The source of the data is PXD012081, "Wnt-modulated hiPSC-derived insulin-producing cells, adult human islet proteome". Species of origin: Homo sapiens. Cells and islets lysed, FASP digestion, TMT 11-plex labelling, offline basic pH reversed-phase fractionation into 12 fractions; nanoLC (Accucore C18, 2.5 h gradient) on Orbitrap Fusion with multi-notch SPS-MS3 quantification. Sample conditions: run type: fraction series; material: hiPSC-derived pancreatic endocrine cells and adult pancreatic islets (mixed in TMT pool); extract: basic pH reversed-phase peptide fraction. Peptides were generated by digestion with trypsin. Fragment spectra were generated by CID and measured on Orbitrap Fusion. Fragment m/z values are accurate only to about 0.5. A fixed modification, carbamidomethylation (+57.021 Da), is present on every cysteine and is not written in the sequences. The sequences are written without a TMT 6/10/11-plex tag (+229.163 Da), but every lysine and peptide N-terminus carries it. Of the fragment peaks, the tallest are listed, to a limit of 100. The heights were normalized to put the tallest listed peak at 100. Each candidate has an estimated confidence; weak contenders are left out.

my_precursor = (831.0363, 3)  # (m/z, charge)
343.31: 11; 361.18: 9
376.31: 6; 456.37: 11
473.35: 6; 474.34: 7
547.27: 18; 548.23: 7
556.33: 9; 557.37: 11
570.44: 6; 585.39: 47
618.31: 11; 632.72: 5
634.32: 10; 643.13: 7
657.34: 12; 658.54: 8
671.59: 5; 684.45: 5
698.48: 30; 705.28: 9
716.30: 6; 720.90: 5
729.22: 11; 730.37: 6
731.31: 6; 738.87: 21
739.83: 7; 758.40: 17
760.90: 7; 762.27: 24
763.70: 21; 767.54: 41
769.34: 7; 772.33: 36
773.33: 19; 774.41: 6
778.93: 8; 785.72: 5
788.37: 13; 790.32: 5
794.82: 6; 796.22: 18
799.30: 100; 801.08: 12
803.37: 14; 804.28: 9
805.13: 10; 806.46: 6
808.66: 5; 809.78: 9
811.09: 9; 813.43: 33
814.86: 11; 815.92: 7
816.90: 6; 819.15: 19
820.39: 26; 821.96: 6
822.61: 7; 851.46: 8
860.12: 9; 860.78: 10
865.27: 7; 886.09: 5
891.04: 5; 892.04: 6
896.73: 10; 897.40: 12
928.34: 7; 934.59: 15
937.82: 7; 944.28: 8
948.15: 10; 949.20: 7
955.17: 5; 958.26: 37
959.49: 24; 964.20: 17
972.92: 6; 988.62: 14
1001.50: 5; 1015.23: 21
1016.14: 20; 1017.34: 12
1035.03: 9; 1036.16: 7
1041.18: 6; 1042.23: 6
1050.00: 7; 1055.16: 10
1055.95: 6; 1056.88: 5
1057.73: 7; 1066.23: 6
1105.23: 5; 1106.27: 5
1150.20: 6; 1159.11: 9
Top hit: ALGWDWGPDGGDSGEGSAGEGER, probability 99%
PTMs: only the fixed ones; Elemental formula: C102[13C]4H152N29[15N]O40; Monoisotopic mass: 2490.0887 Da; Error: -0.6 ppm; Intensity explained: 23%; Protein match: Long-chain fatty acid transport protein 3 (SLC27A3, Q5K4L6); Taxon: Homo sapiens; Order not fixed by the main ion series: A1-W4, P8-D9, G10-S13, G19-E20, G21-E22
Fragment annotation: y3 (361.18); y5 (547.27); y5 13C (548.23); y6 (618.31); y14^2+ (632.72); b4 (657.34); y7 (705.28); y16^2+ (738.87); y8 (762.27); y17^2+ (767.54); b5 or b13^2+ (772.33); b14^2+ (801.08); y18^2+ (860.78); y10 (948.15); y10 13C (949.20); b6 (958.26); b22^2+ (1159.11)